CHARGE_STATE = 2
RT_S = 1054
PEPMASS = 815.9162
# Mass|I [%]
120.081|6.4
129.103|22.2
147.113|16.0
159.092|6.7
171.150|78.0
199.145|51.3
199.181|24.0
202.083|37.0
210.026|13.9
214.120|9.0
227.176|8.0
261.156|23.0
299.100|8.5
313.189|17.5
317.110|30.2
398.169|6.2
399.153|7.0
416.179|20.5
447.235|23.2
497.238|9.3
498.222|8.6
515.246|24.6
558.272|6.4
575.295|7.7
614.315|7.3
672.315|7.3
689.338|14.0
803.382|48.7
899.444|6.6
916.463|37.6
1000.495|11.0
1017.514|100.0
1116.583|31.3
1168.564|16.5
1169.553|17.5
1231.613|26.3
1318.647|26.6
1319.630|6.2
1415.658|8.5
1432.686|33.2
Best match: VVNSDVTLNNQWNK, 99%
Modifications: none
Calculated mass: 1629.8111 Da
Precursor mass error: +4.1 ppm
Bonds covered: 12 of 13
Taxon: Plasmodium falciparum
Fragment assignments:
- y1+, 147.113
- y2+, 261.156
- y3+, 447.235
- y4+, 575.295
- y5+, 689.338
- y6+, 803.382
- y7+, 916.463
- y8+, 1017.514
- y9+, 1116.583
- y10+, 1231.613
- y11+, 1318.647
- y12+, 1432.686
- b2+, 199.145
- b3+, 313.189
- b5+, 515.246
- b6+, 614.315
- y1-H2O+, 129.103
- y4-NH3+, 558.272
- y5-NH3+, 672.315
- y7-NH3+, 899.444
- y8-NH3+, 1000.495
- y12-NH3+, 1415.658
- b5-H2O+, 497.238
- b5-NH3+, 498.222
- a2+, 171.150
- internal NS, 202.083
- internal VN, 214.120
- internal NSD-H2O, 299.100
- internal NSD, 317.110
- internal VNSD, 416.179
- immonium W, 159.092

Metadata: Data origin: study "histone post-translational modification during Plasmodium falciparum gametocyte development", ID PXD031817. Material from Plasmodium falciparum 3D7 was analysed. The study characterizes histone post-translational modifications in Plasmodium falciparum gametocytes across development. Histones were extracted from early (day 4, stage II), middle (day 8, stage III-IV) and late (day 12, stage V) gametocytes and analysed by mass spectrometry. Sample details: strain: 3D7; material: gametocytes; extract: acid-extracted histones, in-gel digest. The sample was digested using trypsin. Recorded on Q Exactive Plus.